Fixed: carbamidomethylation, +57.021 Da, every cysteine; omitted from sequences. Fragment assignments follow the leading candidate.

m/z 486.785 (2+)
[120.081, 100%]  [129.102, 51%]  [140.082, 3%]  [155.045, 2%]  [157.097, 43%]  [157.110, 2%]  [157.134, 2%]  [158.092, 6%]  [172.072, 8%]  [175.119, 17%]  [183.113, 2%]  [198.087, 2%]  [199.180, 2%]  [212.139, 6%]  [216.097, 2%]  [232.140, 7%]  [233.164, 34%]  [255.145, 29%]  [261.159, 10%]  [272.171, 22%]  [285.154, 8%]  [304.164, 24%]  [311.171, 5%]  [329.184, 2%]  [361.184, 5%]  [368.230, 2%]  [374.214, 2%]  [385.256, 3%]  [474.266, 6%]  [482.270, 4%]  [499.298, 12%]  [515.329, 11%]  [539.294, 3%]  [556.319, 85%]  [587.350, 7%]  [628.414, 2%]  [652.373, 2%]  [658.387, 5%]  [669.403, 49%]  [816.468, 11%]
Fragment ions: 120.08 [imm(F)] | 556.32 [y5] | 129.10 [a1] | 669.40 [y6] | 157.10 [b1] | 233.16 [internal-FI-CO] | 255.15 [y2-NH3] | 304.16 [b2] | 272.17 [y2] | 175.12 [y1] | 499.30 [y4] | 816.47 [y7] | 261.16 [internal-FI] | 285.15 [internal-IGN] | 172.07 [internal-GN] | 158.09 [y1-NH3] | 474.27 [b4] | 482.27 [y4-NH3] | 385.26 [y3] | 539.29 [y5-NH3] | 368.23 [y3-NH3] | 652.37 [y6-NH3] | 157.11 [y1-H2O]
First choice: (+43.01)-LFIGNLPR
Posterior probability: 90%
Could also be: -
Formula: C45H73N13O11; Share of listed intensity explained: 89%

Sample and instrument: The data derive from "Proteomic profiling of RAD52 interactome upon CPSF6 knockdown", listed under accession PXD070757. The origin of the sample is Homo sapiens. The sample: strain: HEK293T; material: cells; treatment: RAD52-FLAG bait; extract: anti-FLAG immunoprecipitation. Digest: trypsin. Recorded with HCD fragmentation (instrument: Q Exactive).